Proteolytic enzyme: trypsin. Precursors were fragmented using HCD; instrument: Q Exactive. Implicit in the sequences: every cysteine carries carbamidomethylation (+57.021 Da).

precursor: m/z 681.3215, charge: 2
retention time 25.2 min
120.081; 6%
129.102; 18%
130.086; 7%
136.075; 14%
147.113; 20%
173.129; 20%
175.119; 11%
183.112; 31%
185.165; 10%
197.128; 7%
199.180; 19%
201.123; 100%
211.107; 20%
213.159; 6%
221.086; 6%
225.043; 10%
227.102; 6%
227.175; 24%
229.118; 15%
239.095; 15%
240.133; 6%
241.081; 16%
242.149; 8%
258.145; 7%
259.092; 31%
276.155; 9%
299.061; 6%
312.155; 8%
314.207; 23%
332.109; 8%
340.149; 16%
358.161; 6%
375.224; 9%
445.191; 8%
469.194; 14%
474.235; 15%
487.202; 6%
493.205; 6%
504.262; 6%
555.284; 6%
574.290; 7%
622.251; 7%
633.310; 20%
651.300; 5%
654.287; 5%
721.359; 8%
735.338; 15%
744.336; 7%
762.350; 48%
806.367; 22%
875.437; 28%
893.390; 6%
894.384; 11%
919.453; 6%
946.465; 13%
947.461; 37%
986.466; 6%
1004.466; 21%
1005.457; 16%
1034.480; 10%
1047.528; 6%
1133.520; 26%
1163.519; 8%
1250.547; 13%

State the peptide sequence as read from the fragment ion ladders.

The precursor's neutral mass is 1360.628 Da, given m/z 681.3215 and charge 2+.

y series, reading in from the C-terminus, initial value water plus a proton (19.018):
y1 147.113: +128.095 = K
y2 276.155: +129.042 = E
y3 375.224: +99.069 = V
y4 504.262: +129.038 = E
y5 633.310: +129.048 = E
y6 762.350: +129.040 = E
y7 875.437: +113.087 = L/I
y9 1133.520: +258.083 = maybe E + E
The whole peptide (MH+) lies 228.12 above the last y ion, matching maybe D + L/I, or E + V; order not shown

b series, N-terminal residue first, counted from a proton (1.007):
b2 229.118: +228.111 = maybe D + L/I, or E + V, or M + P; order not shown
b3 358.161: +129.043 = E
b4 487.202: +129.041 = E

These steps get as far as (228.111 Da)EELEEEVEK, leaving the gaps open. L = Leu or Ile.

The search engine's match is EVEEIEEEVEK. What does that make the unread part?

228.111 = EV (calculated 228.111)
Whole peptide: calculated 1360.625 Da, measured 1360.628.

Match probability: 0.99
Fragment annotation: y1 147.11, y2 276.16, y3 375.22, y4 504.26, y5 633.31, y6 762.35, y7 875.44, y9 1133.52, b2 229.12, b3 358.16, b4 487.20, y1-H2O 129.10, y1-NH3 130.09, y2-H2O 258.15, y6-H2O 744.34, y8-H2O 986.47, b2-H2O 211.11, b3-H2O 340.15, b4-H2O 469.19, a2 201.12, int(EE-H2O) 241.08, int(EE) 259.09